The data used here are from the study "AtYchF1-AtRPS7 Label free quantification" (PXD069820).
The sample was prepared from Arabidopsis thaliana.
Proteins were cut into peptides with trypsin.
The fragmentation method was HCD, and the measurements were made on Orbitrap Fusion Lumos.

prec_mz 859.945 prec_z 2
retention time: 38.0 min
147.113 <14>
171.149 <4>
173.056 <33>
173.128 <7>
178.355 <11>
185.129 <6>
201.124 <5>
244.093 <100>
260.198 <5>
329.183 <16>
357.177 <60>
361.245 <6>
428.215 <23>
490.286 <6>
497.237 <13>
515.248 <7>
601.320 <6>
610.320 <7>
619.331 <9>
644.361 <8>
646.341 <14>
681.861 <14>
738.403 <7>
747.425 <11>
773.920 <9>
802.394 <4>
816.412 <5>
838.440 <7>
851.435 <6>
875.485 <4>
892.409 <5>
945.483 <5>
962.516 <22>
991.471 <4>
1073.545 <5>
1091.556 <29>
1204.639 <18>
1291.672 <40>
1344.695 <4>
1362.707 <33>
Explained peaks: y1 147.113; y2 260.198; y3 361.245; y4 490.286; y5 619.331; y6 747.425; y7 875.485; y8 962.516; y9 1091.556; y10 1204.639; y11 1291.672; y11++ 646.341; y12 1362.707; y12++ 681.861; y13++ 738.403; y14++ 773.920; b1 173.056; b2 244.093; b3 357.177; b4 428.215; b5 515.248; y5-H2O 601.320; y8-NH3 945.483; y9-H2O 1073.545; y12-H2O 1344.695; b5-H2O 497.237; b6-H2O 610.320; a3 329.183; precursor-NH3++ 851.435; internal SL-CO 173.128; internal AL 185.129; internal SL 201.124
Match: (carb)-EALASLESQKEETIK
Assignment confidence: fairly high
Matched intensity: 92%; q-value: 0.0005; Order not shown by the fragments: none